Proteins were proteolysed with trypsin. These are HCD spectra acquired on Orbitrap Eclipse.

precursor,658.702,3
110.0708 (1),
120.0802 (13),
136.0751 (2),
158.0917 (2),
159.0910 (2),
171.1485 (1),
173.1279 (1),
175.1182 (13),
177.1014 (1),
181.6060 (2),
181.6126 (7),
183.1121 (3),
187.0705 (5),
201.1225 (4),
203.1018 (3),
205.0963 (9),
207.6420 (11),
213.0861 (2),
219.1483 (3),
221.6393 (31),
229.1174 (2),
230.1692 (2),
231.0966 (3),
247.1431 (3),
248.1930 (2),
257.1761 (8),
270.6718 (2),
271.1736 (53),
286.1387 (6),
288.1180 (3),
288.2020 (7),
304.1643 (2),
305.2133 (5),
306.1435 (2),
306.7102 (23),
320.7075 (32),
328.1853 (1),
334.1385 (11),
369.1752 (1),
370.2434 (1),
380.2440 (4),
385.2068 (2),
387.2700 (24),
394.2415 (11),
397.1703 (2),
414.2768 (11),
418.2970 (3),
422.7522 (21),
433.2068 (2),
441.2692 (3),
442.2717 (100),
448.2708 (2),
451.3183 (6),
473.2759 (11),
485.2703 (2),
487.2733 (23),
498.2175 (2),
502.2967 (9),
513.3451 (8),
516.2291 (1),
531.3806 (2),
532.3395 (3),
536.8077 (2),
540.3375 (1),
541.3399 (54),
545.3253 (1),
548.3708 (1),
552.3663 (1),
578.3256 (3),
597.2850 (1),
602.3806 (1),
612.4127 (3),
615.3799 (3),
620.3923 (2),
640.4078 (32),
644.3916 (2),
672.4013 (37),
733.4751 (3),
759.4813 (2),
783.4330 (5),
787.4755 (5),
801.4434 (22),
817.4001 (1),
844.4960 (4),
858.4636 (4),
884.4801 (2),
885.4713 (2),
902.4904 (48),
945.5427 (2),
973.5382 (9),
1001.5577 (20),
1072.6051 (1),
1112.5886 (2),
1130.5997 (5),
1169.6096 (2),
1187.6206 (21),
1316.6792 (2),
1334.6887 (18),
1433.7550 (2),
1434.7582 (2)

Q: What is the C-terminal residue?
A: Arginine, i.e. R.

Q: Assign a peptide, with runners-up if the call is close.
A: [+304.2071]-HVVFGEVTEGLDVLR
Assignment confidence: almost certain

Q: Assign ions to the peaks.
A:
ion	m/z
b1	442.27
b2	541.34
b2 2+	271.17
y8	902.49
y6	672.40
b3 2+	320.71
b3	640.41
b1 2+	221.64
y3	387.27
b6 2+	487.27
y7	801.44
y11	1187.62
b5 2+	422.75
y9	1001.56
y12	1334.69
y1	175.12
Imm-F	120.08
b4 2+	394.24
internal FGE	334.14
a1	414.28
b6	973.54
internal FG	205.10
y4	502.30
a2	513.35
y2	288.20
internal GEV	286.14
b4	787.48
internal GE	187.07
whole tag	305.21
y10	1130.60
y7-H2O	783.43
b5	844.50
internal VT	201.12
internal TE	231.10
a3	612.41
y5	615.38
internal TEG	288.12
internal VF-CO	219.15
internal LDVL	441.27
internal VT-H2O	183.11
internal TE-CO	203.10
internal VF	247.14
b8-H2O 2+	578.33
b7 2+	536.81
y13 13C	1434.76
y11-H2O	1169.61
a6	945.54
internal EV	229.12
internal VFGE	433.21
y12-H2O	1316.68
internal GLDV	385.21
internal VFG	304.16
y8-H2O	884.48
y10-H2O	1112.59
y1-NH3	158.09
y4-NH3	485.27
a4	759.48
y8-NH3	885.47
y13	1433.76
internal TE-H2O	213.09
internal LDV	328.19
Imm-H	110.07
y3-NH3	370.24
internal FG-CO	177.10
b7	1072.61
internal VT-CO	173.13